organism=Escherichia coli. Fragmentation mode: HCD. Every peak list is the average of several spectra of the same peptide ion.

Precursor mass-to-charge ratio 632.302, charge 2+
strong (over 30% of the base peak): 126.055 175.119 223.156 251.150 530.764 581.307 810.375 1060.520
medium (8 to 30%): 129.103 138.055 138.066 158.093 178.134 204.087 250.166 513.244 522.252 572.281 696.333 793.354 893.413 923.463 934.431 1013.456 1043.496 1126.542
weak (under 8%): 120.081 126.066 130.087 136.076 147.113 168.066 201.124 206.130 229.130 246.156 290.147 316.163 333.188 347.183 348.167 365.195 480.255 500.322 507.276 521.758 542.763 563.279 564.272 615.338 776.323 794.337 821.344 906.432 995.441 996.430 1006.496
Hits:
1. HLN[+203.0794]DTFSAR, probability 99%
Modifications: an N-acetylhexosamine on N3
Calculated monoisotopic mass: 1262.5891 Da
Share of listed intensity explained: 46%
Fragment assignments:
- 175.119: y1 +R
- 246.156: y2 +A
- 333.188: y3 +S
- 480.255: y4 +F
- 581.307: y5 +T
- 696.333: y6 +D
- 1013.456: y7 +N[+203.0794]
- 1126.542: y8 +L
- 251.150: b2 +HL
- 158.093: y1-NH3
- 229.130: y2-NH3
- 316.163: y3-NH3
- 995.441: y7-H2O
- 996.430: y7-NH3
- 223.156: a2
- 120.081: immonium F